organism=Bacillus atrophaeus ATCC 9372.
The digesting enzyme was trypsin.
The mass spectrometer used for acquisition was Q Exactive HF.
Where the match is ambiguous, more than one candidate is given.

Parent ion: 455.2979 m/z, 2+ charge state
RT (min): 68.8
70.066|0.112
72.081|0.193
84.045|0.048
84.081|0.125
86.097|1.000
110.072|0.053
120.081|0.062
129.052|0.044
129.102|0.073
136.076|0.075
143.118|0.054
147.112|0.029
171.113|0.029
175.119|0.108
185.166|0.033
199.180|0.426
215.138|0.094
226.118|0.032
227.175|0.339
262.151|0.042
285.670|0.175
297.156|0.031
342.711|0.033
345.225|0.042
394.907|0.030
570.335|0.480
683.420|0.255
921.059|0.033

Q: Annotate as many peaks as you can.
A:
y1: 175.119
y3: 345.225
y5: 570.335
y5 2+: 285.670
y6: 683.420
b2: 227.175
a2: 199.180
internal AV-CO: 143.118
internal AV: 171.113
internal PQ: 226.118
internal PQA: 297.156
immonium P: 70.066
immonium V: 72.081
immonium Q-NH3: 84.045
immonium L/I: 86.097

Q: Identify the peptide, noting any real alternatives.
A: {"IILPQAVR": "high"}

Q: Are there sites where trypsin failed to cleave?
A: Missed sites: 0.

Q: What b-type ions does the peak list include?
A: b2.